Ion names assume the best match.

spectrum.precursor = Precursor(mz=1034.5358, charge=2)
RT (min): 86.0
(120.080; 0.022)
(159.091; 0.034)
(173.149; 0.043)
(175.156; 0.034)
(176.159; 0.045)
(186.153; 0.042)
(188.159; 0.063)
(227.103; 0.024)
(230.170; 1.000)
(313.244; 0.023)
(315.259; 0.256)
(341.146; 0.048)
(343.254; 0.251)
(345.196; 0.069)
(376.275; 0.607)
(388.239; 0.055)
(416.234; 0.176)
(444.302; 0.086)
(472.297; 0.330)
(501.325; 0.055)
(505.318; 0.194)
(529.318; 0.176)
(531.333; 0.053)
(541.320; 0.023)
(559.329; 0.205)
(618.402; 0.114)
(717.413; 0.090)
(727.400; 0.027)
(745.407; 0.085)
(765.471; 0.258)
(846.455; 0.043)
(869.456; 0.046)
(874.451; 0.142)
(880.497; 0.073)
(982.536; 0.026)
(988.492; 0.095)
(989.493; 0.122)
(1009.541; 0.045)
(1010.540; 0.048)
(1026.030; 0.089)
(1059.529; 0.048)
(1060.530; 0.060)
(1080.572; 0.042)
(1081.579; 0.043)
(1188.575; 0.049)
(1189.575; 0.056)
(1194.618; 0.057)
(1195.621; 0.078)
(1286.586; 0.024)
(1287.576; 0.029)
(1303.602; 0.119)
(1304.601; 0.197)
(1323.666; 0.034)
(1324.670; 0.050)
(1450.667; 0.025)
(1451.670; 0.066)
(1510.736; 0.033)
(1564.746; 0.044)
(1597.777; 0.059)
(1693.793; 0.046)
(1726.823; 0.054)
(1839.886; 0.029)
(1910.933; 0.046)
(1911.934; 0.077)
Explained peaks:
376.275: y(1)
505.318: y(2)
618.402: y(3)
765.471: y(4)
880.497: y(5)
1009.541: y(6)
1080.572: y(7)
1194.618: y(8)
1323.666: y(9)
343.254: b(1)
472.297: b(2)
559.329: b(3)
745.407: b(4)
874.451: b(5)
988.492: b(6)
1059.529: b(7)
1188.575: b(8)
1303.602: b(9)
1450.667: b(10)
541.320: b(3)-H2O
727.400: b(4)-H2O
315.259: a(1)
444.302: a(2)
531.333: a(3)
717.413: a(4)
846.455: a(5)
1026.030: precursor-NH3^2
120.080: Imm-F
159.091: Imm-W
230.170: tag ion
1010.540: y(6) 13C
1060.530: b(7) 13C
1081.579: y(7) 13C
1189.575: b(8) 13C
1195.621: y(8) 13C
1324.670: y(9) 13C
What it could be:
1. (+229.16)-IESWENAEDFLEK(+229.16), confident, 99%
Formula: C88[13C]8H144N18[15N]2O30
Precursor mass error: +0.2 ppm
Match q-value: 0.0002
Observed mass: 2067.057 Da
Order not shown by the fragments: none

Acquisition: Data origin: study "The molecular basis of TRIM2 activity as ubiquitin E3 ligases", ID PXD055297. The study's record names Homo sapiens and Mus musculus. The sample: method: TMT isobaric labelling, high pH reversed-phase fractionation, nanoLC-MS/MS DDA; fraction: fraction 10. Protease for the digest: trypsin. Fragmentation | HCD.